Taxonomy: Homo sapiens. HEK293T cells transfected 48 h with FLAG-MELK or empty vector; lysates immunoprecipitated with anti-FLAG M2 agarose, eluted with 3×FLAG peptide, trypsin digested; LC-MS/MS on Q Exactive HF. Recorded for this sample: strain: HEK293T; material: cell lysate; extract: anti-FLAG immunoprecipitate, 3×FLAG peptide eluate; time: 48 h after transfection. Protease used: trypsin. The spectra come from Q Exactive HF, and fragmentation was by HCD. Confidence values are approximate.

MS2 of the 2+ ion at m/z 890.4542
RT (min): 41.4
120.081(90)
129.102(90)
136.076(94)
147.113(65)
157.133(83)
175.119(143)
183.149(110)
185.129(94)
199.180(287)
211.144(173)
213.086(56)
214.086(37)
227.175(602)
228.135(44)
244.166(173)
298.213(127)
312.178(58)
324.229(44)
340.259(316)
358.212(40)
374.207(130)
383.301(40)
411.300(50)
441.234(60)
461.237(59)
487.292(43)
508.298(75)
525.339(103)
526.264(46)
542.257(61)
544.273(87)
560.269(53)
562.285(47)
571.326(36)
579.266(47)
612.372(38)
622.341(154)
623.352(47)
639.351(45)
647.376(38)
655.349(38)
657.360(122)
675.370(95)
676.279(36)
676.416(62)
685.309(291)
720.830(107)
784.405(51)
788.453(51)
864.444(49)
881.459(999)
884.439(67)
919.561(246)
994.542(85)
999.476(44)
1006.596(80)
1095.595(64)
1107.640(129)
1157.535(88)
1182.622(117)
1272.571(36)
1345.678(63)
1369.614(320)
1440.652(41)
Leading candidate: LLLAPDGTDFDNPVHR
Reliability: high, 99%
Other possibilities: -
Modified residues: none
Molecular formula: C79H122N22O25
Calculated monoisotopic mass: 1778.8951 Da
Matched intensity: 57%
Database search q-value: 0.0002
Species: Homo sapiens
Cleavage: one end was not made by the enzyme
Order not fixed by the main ion series: G7-D9, F10-D11, P13-V14
Identified fragments:
ion	m/z
F immonium	120.081
int. LA-CO	157.133
y1	175.119
int. LA	185.129
a2	199.180
int. PD	213.086
b2	227.175
int. LLA	298.213
y2	312.178
b3	340.259
a4	383.301
b4	411.300
y4	508.298
y10++	579.266
y5	622.341
y12++	685.309
y13++	720.830
prec-H2O++	881.459
y7	884.439
y10	1157.535
y11	1272.571
y12	1369.614
y13	1440.652